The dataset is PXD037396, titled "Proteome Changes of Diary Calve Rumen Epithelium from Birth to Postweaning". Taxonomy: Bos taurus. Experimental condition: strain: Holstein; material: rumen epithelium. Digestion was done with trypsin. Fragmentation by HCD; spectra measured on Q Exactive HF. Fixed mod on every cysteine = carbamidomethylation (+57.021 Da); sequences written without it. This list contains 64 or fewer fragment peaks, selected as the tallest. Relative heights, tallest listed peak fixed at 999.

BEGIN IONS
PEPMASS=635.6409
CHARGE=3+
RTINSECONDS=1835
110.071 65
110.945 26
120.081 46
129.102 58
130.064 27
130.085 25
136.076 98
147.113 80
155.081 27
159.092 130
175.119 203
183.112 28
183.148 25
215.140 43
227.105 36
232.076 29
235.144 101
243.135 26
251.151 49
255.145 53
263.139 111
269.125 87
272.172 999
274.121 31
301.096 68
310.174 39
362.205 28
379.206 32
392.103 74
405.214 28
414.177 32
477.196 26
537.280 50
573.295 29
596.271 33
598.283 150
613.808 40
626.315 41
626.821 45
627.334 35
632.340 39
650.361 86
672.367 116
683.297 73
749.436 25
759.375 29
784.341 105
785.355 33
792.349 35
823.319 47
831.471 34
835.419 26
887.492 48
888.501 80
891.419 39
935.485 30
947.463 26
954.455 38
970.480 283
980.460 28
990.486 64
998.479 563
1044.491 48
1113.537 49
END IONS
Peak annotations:
- 147.113: y1 +K
- 596.271: y5
- 683.297: y6 +S
- 784.341: y7 +T
- 251.151: b2 +LH
- 379.206: b3 +Q
- 537.280: b5 +TG
- 650.361: b6 +I
- 749.436: b7 +V
- 935.485: b9 +N[Deamidated]A
- 129.102: y1-18
- 130.085: y1-17
- 477.196: y8-17^2
- 632.340: b6-18
- 110.071: imm. H
- 136.076: imm. Y
- 159.092: imm. W
Sequences that fit:
1) LHQTGIVN[Deamidated]AWTSGNYDK - 0.95
Chemical formula: C84H125N23O28; Calculated mass: 1903.9064 Da; Error: -2.9 ppm; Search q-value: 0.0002; Protein match: Lactadherin (MFGE8, Q95114); Taxon: Bos taurus; Measured neutral mass: 1903.901 Da; Order not shown by the fragments: L1-H2, T4-G5, N8-A9, G13-D16